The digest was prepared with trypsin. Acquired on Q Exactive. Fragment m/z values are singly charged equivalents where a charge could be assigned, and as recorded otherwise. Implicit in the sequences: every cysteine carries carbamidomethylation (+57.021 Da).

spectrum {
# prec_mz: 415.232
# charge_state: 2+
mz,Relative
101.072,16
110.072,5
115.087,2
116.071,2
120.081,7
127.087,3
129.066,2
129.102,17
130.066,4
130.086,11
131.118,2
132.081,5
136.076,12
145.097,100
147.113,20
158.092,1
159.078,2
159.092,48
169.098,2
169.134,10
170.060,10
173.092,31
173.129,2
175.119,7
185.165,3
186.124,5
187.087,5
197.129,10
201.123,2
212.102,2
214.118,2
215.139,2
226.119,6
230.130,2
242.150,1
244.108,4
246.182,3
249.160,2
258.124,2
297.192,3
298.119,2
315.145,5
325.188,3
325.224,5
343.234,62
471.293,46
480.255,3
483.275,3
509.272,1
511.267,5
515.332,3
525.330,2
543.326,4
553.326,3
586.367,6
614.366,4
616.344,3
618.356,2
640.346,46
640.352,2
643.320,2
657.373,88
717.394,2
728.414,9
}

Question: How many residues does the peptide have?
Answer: 8 residues in total.

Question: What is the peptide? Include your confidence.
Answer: TAWGAPVK - 99%

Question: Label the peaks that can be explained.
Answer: internal-GA-CO = 101.072, internal-GA = 129.066, y1-H2O = 129.102, y1-NH3 = 130.086, a2 = 145.097, y1 = 147.113, W immonium = 159.092, internal-AP = 169.098, internal-PV-CO = 169.134, b2 = 173.092, internal-PV = 197.129, internal-GAP = 226.119, internal-AW-CO = 230.130, internal-WG = 244.108, y2 = 246.182, internal-AW = 258.124, internal-AWG = 315.145, internal-GAPV = 325.188, y3-H2O = 325.224, y3 = 343.234, y5 = 471.293, y6-NH3 = 640.346, y6 = 657.373, y7 = 728.414

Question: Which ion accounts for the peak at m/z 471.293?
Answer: The peak at m/z 471.293 belongs to y5, i.e. the last 5 residues (GAPVK), charge 1+.

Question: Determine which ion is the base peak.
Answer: The m/z 145.097 peak is a2, meaning the first 2 residues (TA), charge 1+, minus CO.

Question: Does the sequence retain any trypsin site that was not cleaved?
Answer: No missed cleavages.